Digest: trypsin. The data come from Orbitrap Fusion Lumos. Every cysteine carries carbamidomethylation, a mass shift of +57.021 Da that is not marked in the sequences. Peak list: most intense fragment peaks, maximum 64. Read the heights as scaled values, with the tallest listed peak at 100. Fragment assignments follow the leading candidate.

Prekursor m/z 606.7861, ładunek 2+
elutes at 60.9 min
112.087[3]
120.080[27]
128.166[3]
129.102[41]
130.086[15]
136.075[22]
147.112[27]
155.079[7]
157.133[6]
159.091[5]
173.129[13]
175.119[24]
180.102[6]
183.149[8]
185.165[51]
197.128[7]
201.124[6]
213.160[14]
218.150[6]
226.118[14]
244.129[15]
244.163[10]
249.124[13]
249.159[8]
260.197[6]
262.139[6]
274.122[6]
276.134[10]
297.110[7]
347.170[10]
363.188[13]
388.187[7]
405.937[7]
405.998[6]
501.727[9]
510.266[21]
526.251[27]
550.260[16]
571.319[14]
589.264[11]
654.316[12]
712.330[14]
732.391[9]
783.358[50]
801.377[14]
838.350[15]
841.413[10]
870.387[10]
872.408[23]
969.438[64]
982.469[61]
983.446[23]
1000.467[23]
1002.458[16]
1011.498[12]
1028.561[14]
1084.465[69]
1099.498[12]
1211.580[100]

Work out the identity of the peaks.
R-NH3 immonium 112.087, F immonium 120.080, W immonium 159.091, y1+ 175.119, b2-H2O+ 226.118, b2+ 244.129, y4+ 510.266, y6+ 712.330, y7+ 783.358, y8+ 969.438, y9+ 1084.465

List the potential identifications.
KDWASDFTSR
Confidence in the match: 99%
Other candidates: none
Likely interfering peptide: LVQAFQYTDK (2+), giving y1+ 147.112, b2+ 213.160, y2+ 262.139, y3+ 363.188, y4+ 526.251, y6+ 801.377, y7+ 872.408, y8+ 1000.467